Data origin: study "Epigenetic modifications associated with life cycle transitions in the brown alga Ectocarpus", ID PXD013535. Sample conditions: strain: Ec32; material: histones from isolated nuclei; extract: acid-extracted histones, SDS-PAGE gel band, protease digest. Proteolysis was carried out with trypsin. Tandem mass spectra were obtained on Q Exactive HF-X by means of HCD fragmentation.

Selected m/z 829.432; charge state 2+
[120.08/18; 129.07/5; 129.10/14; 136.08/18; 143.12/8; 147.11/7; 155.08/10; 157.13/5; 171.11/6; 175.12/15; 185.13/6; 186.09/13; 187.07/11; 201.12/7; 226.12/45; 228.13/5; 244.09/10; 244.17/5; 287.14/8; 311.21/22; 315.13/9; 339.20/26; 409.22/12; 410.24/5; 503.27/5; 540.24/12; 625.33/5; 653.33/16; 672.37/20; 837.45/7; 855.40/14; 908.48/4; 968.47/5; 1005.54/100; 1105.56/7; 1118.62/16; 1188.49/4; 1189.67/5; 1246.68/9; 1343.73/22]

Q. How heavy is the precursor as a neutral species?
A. Result 1656.849 Da; calc: (m/z − 1.00728) × 2.

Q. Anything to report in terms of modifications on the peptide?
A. No.

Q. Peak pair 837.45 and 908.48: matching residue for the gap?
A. The distance between the peaks is 71.03, which fits the residue mass of alanine (A), 71.04.

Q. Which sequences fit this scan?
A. AGGEPGALPASLIDSFR
ID confidence: 99%
Not ruled out: none close

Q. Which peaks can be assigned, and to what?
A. immonium F = 120.08 | b2 = 129.07 | internal PG = 155.08 | internal AL-CO = 157.13 | y1 = 175.12 | internal AL = 185.13 | b3 = 186.09 | internal GE = 187.07 | internal SL = 201.12 | internal PGA = 226.12 | internal GGE = 244.09 | a4 = 287.14 | b4 = 315.13 | internal PGAL = 339.20 | y3 = 409.22 | y9 2+ = 503.27 | b7 = 540.24 | a8 = 625.33 | b8 = 653.33 | y13 2+ = 672.37 | y7 = 837.45 | y8 = 908.48 | y9 = 1005.54 | y10 = 1118.62 | y12 = 1246.68 | y13 = 1343.73

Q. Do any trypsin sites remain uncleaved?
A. No missed cleavages.